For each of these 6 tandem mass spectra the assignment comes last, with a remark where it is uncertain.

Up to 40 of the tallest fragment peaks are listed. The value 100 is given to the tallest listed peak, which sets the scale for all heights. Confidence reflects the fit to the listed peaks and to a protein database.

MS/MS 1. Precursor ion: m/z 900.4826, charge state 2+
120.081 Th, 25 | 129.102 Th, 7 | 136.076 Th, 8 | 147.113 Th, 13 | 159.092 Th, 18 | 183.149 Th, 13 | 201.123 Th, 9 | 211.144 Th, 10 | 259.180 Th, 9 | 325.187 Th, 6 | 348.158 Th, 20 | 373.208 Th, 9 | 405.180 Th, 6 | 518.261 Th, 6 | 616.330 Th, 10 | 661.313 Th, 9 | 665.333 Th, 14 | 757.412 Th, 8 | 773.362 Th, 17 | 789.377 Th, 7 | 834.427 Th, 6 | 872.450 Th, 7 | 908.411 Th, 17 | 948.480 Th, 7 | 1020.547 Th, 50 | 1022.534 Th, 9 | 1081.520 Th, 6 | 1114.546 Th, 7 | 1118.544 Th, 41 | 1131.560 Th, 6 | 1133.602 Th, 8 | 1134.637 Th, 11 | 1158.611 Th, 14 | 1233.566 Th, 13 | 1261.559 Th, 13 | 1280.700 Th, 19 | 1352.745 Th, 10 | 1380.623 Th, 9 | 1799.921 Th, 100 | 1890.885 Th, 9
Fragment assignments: 147.113 -> y1 +K | 518.261 -> y6 | 1352.745 -> b13 | 129.102 -> y1-H2O
Putative IDs:
* VQVEDGN[Deamidated]VLVVKAEGGGK with an M+1 precursor - 10%
* VQ[Deamidated]VEDGNVLVVKAEGGGK with an M+1 precursor - 10%
* VTGEVIRWNNVTGPEK with an M+1 precursor - 5%
Observed mass: 1798.951 Da (M+1 peak)

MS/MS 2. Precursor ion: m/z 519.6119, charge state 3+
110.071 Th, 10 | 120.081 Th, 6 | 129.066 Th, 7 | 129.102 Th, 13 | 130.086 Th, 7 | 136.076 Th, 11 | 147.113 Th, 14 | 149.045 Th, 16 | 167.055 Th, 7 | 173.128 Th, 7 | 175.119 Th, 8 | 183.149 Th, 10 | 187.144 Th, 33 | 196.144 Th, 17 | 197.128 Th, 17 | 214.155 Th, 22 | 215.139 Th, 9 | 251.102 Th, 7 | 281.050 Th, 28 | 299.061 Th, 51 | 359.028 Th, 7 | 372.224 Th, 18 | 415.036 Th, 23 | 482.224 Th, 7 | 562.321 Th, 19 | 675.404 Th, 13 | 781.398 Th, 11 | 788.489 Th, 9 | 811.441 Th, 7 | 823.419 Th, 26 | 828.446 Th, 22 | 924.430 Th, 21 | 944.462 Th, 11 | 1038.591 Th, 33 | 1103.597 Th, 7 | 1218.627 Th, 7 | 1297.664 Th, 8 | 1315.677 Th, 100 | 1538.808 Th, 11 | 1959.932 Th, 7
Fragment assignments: 147.113 -> y1 +K | 372.224 -> y4 +PGA | 1103.597 -> y9 | 1218.627 -> y10 +D | 1315.677 -> y11 +P | 129.102 -> y1-H2O | 130.086 -> y1-NH3 | 1297.664 -> y11-H2O | 214.155 -> a2 | 781.398 -> internal-PDRPLW[Oxidation] | 136.076 -> imm. Y
Putative IDs:
* QIPDRPLW[Oxidation]YPGAK - 30%
Observed mass: 1555.814 Da

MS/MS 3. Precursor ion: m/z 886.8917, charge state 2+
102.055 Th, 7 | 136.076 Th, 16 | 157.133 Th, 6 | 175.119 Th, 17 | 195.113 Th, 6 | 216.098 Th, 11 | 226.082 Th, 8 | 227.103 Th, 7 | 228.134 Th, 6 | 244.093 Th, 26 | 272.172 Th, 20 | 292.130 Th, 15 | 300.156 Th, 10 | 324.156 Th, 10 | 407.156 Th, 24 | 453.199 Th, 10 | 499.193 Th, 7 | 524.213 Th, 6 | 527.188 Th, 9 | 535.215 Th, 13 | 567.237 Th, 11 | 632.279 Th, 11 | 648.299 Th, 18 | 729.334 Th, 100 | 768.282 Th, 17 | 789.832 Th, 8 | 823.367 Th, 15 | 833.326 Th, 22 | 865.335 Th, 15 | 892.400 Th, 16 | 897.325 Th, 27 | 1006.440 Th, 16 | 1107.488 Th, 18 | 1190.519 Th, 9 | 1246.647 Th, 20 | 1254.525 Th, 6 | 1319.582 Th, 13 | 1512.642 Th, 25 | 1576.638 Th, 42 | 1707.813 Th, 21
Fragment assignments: 175.119 -> y1 +R | 632.279 -> y5 | 729.334 -> y6 +P | 892.400 -> y7 +Y | 1006.440 -> y8 +N | 1107.488 -> y9 +T | 1254.525 -> y10 +M[Oxidation] | 300.156 -> b3 +ALD | 1190.519 -> y10-CH4SO | 157.133 -> a2 | 102.055 -> imm. E | 136.076 -> imm. Y
Putative IDs:
* ALDFAM[Oxidation]TNYPPAC[Carbamidomethyl]ER with an M+1 precursor - 99%
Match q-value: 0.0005; Observed mass: 1771.769 Da (M+1 peak); Stretches of unproven order: A1-D3, F4-A5, P11-E14

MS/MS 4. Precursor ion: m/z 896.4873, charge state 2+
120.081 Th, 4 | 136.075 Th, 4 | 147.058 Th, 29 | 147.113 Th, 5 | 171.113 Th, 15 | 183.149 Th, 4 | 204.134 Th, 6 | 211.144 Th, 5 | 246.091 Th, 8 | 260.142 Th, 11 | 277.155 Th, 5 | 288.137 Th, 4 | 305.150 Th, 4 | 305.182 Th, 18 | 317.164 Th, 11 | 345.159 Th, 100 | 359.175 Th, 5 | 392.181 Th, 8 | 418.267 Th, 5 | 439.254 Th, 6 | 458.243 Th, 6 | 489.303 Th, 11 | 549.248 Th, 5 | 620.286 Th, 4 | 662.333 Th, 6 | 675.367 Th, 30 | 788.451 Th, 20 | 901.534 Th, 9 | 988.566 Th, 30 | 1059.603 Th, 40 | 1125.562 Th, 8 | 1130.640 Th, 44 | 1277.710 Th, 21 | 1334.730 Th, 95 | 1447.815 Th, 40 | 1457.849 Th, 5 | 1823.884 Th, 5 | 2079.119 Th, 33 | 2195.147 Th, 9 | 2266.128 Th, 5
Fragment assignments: 147.113 -> y1 +K | 204.134 -> y2 +G | 305.182 -> y3 +T | 418.267 -> y4 +I | 489.303 -> y5 +A | 675.367 -> y7 +GE | 788.451 -> y8 +L | 901.534 -> y9 +L | 988.566 -> y10 +S | 1059.603 -> y11 +A | 1130.640 -> y12 +A | 1277.710 -> y13 +F | 1334.730 -> y14 +G | 1447.815 -> y15 +I | 345.159 -> b3 +[Carbamyl]-VAM | 458.243 -> b4 +I | 662.333 -> b6 +GF | 317.164 -> a3 | 171.113 -> internal-IG | 120.081 -> imm. F
Putative IDs:
* [Carbamyl]-VAMIGFAASLLGEAITGK - 40%
Observed mass: 1790.960 Da

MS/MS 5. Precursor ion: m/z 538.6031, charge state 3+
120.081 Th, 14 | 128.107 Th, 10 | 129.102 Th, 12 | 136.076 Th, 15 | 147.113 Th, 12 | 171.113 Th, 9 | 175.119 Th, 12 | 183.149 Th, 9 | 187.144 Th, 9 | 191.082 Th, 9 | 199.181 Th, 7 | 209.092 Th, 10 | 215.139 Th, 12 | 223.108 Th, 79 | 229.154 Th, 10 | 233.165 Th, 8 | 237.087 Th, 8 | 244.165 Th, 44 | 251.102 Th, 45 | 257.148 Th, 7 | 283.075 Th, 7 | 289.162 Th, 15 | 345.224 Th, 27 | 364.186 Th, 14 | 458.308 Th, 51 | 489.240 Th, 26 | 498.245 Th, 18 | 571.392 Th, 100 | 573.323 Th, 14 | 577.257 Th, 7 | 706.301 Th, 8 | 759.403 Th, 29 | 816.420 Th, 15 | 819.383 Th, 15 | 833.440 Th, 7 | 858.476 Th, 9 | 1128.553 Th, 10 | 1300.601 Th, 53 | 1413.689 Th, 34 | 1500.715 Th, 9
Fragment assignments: 175.119 -> y1 +R | 289.162 -> y2 +N | 1128.553 -> y9 | 1300.601 -> y11 +GD | 1413.689 -> y12 +I | 171.113 -> a2
Putative IDs:
* TPIGDADWVRPDNR with an M+2 precursor - 60%
Observed mass: 1612.787 Da (M+2 peak)

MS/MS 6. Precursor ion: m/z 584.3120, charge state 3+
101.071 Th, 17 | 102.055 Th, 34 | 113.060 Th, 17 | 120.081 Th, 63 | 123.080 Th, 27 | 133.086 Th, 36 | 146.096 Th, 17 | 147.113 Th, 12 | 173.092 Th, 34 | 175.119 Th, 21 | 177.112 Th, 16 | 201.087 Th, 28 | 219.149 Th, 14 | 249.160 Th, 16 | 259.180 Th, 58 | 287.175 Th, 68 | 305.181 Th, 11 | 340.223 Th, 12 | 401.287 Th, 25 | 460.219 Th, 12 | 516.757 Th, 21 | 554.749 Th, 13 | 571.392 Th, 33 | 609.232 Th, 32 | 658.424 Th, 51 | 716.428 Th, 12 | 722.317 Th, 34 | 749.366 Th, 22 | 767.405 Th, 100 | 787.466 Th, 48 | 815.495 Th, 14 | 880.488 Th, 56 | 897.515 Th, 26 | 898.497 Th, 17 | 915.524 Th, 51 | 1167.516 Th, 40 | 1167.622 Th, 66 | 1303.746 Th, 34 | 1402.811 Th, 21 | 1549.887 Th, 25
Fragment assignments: 175.119 -> y1 +R | 401.287 -> y3 +LL | 571.392 -> y5 +GI | 658.424 -> y6 +S | 787.466 -> y7 +E | 915.524 -> y8 +Q | 609.232 -> b5 | 722.317 -> b6 +L | 897.515 -> y8-H2O | 898.497 -> y8-NH3 | 249.160 -> a2 | 101.071 -> imm. Q | 102.055 -> imm. E
Putative IDs:
* IYGC[Carbamidomethyl]DLIQESGILLR with an M+1 precursor - 99%
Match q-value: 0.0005; Observed mass: 1749.914 Da (M+1 peak); Stretches of unproven order: I1-D5, G11-I12

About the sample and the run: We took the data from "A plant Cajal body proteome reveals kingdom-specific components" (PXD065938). Derived from Nicotiana benthamiana. The digest was prepared with trypsin. Peaks come from MaxQuant's processed lists, in which most multiply charged fragments are given as 1+.